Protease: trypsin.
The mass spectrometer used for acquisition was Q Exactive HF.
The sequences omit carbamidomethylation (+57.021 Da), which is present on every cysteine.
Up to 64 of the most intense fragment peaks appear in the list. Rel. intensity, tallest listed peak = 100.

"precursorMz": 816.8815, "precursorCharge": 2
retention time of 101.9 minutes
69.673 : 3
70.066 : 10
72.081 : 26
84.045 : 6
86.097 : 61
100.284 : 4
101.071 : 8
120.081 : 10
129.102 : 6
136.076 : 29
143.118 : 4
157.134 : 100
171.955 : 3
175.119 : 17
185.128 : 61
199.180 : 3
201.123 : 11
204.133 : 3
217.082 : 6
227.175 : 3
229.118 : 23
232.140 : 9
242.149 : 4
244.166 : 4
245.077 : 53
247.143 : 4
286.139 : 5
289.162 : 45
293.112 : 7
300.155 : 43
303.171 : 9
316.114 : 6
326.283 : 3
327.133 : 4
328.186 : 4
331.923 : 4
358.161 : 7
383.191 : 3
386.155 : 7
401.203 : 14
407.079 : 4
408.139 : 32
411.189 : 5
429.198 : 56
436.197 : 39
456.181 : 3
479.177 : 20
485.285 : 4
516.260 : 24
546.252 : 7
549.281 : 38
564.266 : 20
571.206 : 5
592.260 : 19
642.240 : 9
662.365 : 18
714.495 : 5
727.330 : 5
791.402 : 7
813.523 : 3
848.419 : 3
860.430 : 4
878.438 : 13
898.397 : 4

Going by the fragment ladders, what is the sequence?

The neutral mass of the precursor (m/z 816.8815, 2+) is 1631.748 Da.

Starting from water plus a proton (19.018), the y series reads from the C-terminus:
y1 175.119: +156.101 = R
y2 232.140: +57.021 = G
y3 289.162: +57.022 = G
y4 436.197: +147.035 = M(+15.99)
y5 549.281: +113.084 = L/I
y6 662.365: +113.084 = L/I
y7 791.402: +129.037 = E
y8 878.438: +87.036 = S
Beyond the last y ion, up to the whole peptide (MH+): 754.32 = an unresolved gap

b series, read from the N-terminus, beginning at a proton (1.007):
b2 185.128: +184.121 = a gap, perhaps A + L/I
b3 300.155: +115.027 = D
b4 429.198: +129.043 = E
b5 592.260: +163.062 = Y

Across the two ladders, b 592.260 to the complement of y 878.438: 163.06 = Y

Sequence with mass gaps: <gap 184.121>DEYYSELLM[+15.9949]GGR. L = Leu or Ile.

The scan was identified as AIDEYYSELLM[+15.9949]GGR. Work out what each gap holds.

184.121 Da is AI, whose residues add up to 184.121.
Total: 1631.750 Da calculated, 1631.748 Da from the precursor.

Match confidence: near certain
Ions assigned:
175.119  y(1)
232.140  y(2)
289.162  y(3)
436.197  y(4)
549.281  y(5)
662.365  y(6)
791.402  y(7)
878.438  y(8)
185.128  b(2)
300.155  b(3)
429.198  b(4)
592.260  b(5)
485.285  y(5)-CH4SO
860.430  y(8)-H2O
411.189  b(4)-H2O
157.134  a(2)
401.203  a(4)
564.266  a(5)
199.180  int LL-CO
201.123  int ID-CO
217.082  int SE
227.175  int LL
229.118  int ID
245.077  int DE
293.112  int EY
327.133  int YY
358.161  int IDE
408.139  int DEY
571.206  int DEYY
84.045  imm. E-H2O
86.097  imm. L/I
136.076  imm. Y